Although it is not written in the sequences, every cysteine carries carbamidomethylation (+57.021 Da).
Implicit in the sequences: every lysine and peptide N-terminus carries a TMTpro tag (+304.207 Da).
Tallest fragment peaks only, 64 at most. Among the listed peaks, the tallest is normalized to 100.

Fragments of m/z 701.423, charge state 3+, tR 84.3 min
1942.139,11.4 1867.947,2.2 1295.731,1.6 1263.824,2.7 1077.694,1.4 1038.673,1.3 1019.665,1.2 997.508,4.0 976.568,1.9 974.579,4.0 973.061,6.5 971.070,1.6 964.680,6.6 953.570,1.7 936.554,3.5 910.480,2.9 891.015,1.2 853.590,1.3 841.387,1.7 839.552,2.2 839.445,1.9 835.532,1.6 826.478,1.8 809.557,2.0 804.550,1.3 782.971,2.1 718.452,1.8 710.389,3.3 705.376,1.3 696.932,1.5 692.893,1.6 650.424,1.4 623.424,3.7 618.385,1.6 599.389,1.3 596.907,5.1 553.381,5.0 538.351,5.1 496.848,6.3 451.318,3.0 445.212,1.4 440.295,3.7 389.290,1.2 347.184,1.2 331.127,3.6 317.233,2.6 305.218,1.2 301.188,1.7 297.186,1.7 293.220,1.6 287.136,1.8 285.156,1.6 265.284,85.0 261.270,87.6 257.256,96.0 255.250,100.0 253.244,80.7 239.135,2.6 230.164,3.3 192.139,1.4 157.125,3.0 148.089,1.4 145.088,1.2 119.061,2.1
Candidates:
1. KAAIISAEGDSK: 0.90
Calculated mass: 2101.2565 Da
Matched intensity: 9%
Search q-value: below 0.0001
Annotated peaks: {"496.85": "b4²⁺", "596.91": "b6²⁺", "538.35": "y2", "553.38": "b5²⁺", "997.51": "y7", "440.30": "b3²⁺", "623.42": "b7-H2O²⁺", "710.39": "y4", "451.32": "y1", "910.48": "y6", "1263.82": "b7", "782.97": "b10²⁺", "839.45": "y5", "826.48": "b11²⁺", "696.93": "b8²⁺", "347.18": "y4-NH3²⁺"}

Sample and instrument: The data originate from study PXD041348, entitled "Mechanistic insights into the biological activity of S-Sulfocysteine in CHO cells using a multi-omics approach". The sample originates from Cricetulus griseus. Conditions of this sample: run type: fraction series; strain: CHO-K1 GS; material: cells; extract: tryptic peptides, high pH reversed-phase fraction; fraction: fraction 3. Digestion enzyme: trypsin. The spectra were recorded on timsTOF Pro.